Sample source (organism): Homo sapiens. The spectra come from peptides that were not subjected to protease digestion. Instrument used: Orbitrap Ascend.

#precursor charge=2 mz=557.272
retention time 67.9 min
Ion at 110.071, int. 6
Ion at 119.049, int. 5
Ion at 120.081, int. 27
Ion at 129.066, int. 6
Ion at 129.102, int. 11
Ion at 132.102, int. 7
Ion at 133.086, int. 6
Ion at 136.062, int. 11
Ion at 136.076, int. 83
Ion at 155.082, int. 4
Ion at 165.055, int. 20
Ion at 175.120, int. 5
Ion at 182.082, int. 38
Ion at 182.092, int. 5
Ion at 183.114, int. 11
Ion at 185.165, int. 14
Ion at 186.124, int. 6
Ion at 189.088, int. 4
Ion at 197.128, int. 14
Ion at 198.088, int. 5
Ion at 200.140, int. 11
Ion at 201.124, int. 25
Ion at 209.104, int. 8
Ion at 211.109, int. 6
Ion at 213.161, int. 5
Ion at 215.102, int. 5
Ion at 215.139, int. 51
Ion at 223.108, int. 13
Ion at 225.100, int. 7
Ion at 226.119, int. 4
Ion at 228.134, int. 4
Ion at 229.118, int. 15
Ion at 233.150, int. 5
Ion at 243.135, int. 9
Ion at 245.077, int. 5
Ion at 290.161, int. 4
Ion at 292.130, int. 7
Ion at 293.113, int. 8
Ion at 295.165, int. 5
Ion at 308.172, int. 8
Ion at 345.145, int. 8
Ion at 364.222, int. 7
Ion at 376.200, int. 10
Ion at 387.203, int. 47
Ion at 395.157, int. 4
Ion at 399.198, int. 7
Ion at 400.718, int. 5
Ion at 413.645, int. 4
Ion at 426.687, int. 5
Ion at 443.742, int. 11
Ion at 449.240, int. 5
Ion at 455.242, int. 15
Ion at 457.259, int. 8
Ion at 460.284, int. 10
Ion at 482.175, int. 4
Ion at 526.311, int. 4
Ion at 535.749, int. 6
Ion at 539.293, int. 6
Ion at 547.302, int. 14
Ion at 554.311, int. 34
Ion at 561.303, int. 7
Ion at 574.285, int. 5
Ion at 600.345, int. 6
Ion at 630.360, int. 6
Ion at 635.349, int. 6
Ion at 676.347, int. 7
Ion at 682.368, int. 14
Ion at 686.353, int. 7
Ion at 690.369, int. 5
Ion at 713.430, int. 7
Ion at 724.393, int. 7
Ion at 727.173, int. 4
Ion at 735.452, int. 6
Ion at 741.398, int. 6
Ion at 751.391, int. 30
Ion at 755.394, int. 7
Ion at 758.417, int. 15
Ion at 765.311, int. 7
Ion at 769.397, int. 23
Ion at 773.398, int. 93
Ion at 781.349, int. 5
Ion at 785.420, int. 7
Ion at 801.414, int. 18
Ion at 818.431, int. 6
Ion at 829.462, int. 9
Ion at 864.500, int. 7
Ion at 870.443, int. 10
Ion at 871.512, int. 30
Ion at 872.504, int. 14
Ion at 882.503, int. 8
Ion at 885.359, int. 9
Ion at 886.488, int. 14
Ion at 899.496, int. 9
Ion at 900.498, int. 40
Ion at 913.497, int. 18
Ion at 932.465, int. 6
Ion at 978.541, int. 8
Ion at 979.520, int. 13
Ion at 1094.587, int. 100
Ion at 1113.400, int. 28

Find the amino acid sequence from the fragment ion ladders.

Taking the precursor at m/z 557.272 with its charge of 2+, we get a neutral mass of 1112.529 Da.

b ladder from the N-terminus, baseline proton = 1.007:
b2 209.104: +208.097 = a gap that could be A + H
b3 308.172: +99.068 = V
b4 455.242: +147.070 = F
b5 554.311: +99.069 = V
b6 682.368: +128.057 = Q
b7 769.397: +87.029 = S
b8 932.465: +163.068 = Y
From the final b ion to the full peptide (MH+, water subtracted): 163.06 = Y

Partial sequence: <gap 208.097>VFVQSYY.

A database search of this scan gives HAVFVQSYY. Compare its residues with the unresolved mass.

208.097 Da is HA, whose residues add up to 208.096.
Peptide mass: 1112.529 Da (calculated).

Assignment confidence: secure, 99%
Annotated peaks: 110.071 immonium H, 120.081 immonium F, 136.076 immonium Y, 182.082 y1, 209.104 b2, 290.161 b3-H2O, 308.172 b3, 345.145 y2, 376.200 b7-H2O++, 455.242 b4, 526.311 a5, 554.311 b5, 682.368 b6, 751.391 b7-H2O, 769.397 b7, 932.465 b8